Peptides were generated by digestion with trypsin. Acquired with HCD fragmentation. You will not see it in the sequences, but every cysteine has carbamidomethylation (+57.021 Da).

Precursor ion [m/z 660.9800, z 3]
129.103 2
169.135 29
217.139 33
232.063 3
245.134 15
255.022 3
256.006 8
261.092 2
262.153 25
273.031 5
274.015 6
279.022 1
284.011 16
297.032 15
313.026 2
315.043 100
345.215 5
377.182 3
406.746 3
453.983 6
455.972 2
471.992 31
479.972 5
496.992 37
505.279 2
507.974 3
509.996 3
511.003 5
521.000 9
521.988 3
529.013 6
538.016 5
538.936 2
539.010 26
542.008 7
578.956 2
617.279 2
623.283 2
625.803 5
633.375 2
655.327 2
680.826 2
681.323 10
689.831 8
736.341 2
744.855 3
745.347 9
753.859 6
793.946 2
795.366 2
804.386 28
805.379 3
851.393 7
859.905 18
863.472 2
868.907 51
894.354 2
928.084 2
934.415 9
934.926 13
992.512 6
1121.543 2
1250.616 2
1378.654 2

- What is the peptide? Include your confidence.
  LMETQQEEETEKKDSR
Probability correct: 0.99

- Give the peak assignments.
  217.139: a2, 245.134: b2, 262.153: y2, 377.182: y3, 505.279: y4, 617.279: y10-NH3^2+, 623.283: y15^3+, 625.803: y10^2+, 633.375: y5, 680.826: y11-H2O^2+, 681.323: y11-NH3^2+, 689.831: y11^2+, 744.855: y12-H2O^2+, 745.347: y12-NH3^2+, 753.859: y12^2+, 795.366: y13-H2O^2+, 804.386: y13^2+, 851.393: b14-H2O^2+, 859.905: y14-H2O^2+, 863.472: y7, 868.907: y14^2+, 934.415: y15^2+, 992.512: y8, 1121.543: y9, 1250.616: y10, 1378.654: y11